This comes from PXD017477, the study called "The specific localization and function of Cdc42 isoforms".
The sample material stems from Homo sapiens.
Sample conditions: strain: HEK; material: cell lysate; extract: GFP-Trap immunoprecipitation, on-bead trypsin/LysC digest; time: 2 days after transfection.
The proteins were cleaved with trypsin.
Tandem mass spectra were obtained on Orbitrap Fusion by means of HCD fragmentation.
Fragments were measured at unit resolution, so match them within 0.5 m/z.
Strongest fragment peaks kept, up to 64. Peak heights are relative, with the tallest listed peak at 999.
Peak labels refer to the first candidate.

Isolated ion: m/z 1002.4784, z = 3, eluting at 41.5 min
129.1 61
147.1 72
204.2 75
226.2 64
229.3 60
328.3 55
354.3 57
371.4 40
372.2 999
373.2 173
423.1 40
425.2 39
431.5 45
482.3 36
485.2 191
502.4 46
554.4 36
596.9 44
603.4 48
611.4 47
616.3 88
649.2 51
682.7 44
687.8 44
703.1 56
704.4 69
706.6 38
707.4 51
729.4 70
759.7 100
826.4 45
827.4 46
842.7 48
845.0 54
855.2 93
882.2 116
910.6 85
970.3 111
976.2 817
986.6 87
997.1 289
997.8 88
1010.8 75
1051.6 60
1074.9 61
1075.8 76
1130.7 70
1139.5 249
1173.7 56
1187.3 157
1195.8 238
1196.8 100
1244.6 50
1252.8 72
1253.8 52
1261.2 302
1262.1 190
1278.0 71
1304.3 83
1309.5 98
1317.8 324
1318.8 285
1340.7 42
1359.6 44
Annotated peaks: 147.1 [y1], 204.2 [y2], 328.3 [b4], 372.2 [y4], 373.2 [y4 iso1], 425.2 [b5], 485.2 [y5], 616.3 [y6], 707.4 [b8], 729.4 [y7], 759.7 [b23(3+)], 855.2 [y25-H2O(3+)], 882.2 [b18(2+)], 910.6 [b19(2+)], 986.6 [y9], 1195.8 [b24(2+)], 1261.2 [b25(2+)], 1317.8 [b26(2+)], 1340.7 [y13-H2O]
Match: GRGGPPGQFHDNANGGQN[+0.9840]GTVQEIMIPAGK [very weak, 35%]; else GRGGPPGQFHDNAN[+0.9840]GGQNGTVQEIMIPAGK [very weak, 15%]; else GRGGPPGQFHDN[+0.9840]ANGGQNGTVQEIMIPAGK [very weak, 15%]; else GRGGPPGQ[+0.9840]FHDNANGGQNGTVQEIMIPAGK [very weak, 10%]
Observed mass: 3004.413 Da